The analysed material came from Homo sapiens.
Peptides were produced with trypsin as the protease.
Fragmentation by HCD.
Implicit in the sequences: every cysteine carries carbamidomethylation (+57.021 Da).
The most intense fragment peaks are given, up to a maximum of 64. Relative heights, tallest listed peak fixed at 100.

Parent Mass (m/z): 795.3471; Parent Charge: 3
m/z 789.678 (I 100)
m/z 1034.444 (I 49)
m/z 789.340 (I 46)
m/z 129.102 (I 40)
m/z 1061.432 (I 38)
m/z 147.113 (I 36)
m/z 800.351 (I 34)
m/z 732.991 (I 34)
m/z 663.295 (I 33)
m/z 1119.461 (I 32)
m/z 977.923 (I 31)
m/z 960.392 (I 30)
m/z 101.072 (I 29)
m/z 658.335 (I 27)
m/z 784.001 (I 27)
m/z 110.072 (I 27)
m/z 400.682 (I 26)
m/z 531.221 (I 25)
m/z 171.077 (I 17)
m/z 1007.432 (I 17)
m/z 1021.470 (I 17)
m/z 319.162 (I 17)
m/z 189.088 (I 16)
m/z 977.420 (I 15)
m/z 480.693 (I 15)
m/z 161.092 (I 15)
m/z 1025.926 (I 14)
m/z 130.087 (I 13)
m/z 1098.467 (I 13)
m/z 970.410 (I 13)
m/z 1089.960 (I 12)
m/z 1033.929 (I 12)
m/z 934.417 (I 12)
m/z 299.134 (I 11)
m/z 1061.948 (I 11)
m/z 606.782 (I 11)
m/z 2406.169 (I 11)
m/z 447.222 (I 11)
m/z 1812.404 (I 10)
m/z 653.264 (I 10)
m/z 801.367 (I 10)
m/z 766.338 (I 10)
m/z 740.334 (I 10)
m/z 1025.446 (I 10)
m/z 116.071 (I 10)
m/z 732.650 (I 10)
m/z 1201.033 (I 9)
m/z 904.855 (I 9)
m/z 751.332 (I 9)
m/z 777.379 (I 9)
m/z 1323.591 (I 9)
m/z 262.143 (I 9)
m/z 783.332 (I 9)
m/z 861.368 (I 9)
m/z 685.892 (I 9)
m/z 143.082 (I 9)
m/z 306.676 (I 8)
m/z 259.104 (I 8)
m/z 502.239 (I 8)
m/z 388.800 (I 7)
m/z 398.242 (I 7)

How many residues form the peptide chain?
Number of residues: 21.

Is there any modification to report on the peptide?
No modification to report.

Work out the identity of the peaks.
101.072 imm. Q, 110.072 imm. H, 129.102 y_1-18, 130.087 y_1-17, 147.113 y_1, 161.092 a_2, 171.077 b_2-18, 189.088 b_2, 262.143 y_2, 299.134 b_3-18, 319.162 y_3, 400.682 y_7^2, 447.222 y_4, 480.693 y_8^2, 502.239 b_9-18^2, 531.221 y_9^2, 663.295 y_6, 732.650 y_19^3, 766.338 y_20^3, 783.332 y_7-17, 789.340 p-18^3, 789.678 p-17^3, 800.351 y_7, 861.368 b_15^2, 960.392 y_8, 977.420 y_17^2, 977.923 y_17^2 13C, 1021.470 b_9, 1025.446 y_18-18^2, 1025.926 y_18-17^2, 1034.444 y_18^2, 1061.432 y_9, 1061.948 b_19^2, 1089.960 y_19-17^2, 1098.467 y_19^2, 1119.461 b_20^2, 1323.591 b_12

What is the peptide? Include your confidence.
STQNSFRAESSQTCHSEQGDK
Est. probability: 99%